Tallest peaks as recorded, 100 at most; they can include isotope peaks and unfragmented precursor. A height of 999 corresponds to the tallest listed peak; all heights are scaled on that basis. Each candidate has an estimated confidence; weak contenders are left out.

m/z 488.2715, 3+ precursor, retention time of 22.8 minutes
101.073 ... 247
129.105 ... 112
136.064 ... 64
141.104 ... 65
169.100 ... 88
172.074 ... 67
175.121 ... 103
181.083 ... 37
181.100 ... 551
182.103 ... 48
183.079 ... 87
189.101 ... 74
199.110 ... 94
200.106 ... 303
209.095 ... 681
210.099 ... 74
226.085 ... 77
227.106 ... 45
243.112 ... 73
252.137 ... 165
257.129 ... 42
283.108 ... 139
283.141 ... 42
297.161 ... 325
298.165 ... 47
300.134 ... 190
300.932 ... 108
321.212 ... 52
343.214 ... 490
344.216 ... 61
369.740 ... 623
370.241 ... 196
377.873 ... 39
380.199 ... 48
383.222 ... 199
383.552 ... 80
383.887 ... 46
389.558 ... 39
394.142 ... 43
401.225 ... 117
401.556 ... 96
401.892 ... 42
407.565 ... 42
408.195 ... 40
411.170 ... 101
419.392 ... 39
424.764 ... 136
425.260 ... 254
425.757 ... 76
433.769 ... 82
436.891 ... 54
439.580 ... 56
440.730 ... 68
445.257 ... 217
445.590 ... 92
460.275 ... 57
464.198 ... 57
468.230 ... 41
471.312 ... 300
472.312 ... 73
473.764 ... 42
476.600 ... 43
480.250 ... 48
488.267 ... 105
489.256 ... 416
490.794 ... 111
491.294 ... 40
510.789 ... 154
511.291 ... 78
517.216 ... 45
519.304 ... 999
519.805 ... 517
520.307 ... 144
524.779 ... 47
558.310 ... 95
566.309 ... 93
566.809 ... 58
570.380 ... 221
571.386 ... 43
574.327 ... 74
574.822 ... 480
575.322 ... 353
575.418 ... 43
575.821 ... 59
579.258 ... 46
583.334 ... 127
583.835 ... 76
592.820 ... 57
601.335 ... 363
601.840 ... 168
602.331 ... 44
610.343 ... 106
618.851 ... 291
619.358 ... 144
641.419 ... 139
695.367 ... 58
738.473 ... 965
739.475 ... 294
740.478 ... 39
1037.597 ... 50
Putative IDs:
* EPAQGNQPAVKPAR: 0.99
Elemental formula: C62H103N21O20; Monoisotopic mass: 1461.7688 Da; Error: +16.3 ppm; Intensity explained: 69%; Bonds covered: 12 of 13; Residues the ladder does not order: P12-A13
Labelled peaks:
* 519.304 = y10 2+
* 738.473 = y7
* 209.095 = b2-H2O
* 369.740 = y7 2+
* 519.805 = y10 2+ iso1
* 343.214 = y3
* 574.822 = y11-NH3 2+
* 575.322 = y11-NH3 2+ iso1
* 297.161 = internal PAQ
* 200.106 = internal AQ
* 471.312 = y4
* 739.475 = y7 iso1
* 618.851 = y12 2+
* 425.260 = y8-NH3 2+
* 101.073 = Q immonium
* 570.380 = y5
* 445.257 = y13 3+
* 370.241 = y7 2+ iso1
* 300.134 = internal QGN
* 510.789 = y10-NH3 2+
* 619.358 = y12 2+ iso1
* 520.307 = y10 2+ iso2
* 641.419 = y6
* 583.334 = y11 2+
* 490.794 = y9 2+
* 610.343 = y12-NH3 2+
* 488.267 = parent 3+
* 175.121 = y1
* 199.110 = a2
* 445.590 = y13 3+ iso1
* 169.100 = internal PA
* 433.769 = y8 2+
* 511.291 = y10-NH3 2+ iso1
* 583.835 = y11 2+ iso1
* 210.099 = b2-H2O iso1
* 243.112 = internal NQ
* 472.312 = y4 iso1
* 172.074 = internal GN
* 141.104 = internal PA-CO
* 344.216 = y3 iso1
* 575.821 = y11-NH3 2+ iso2
* 321.212 = y6 2+
* 1037.597 = y10
* 298.165 = internal PAQ iso1
* 579.258 = b6-H2O
* 227.106 = b2
* 571.386 = y5 iso1
* 257.129 = internal AQG
* 468.230 = internal PAQGN
* 491.294 = y9 2+ iso1
* 408.195 = b4-H2O
* 740.478 = y7 iso2

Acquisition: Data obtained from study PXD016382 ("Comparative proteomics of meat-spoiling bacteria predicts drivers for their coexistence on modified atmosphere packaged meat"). Conditions of this sample: material: bacterial cells; medium: meat simulation medium; time: exponential growth phase. enzyme=trypsin. Note that the data were acquired on Q Exactive HF-X with HCD fragmentation.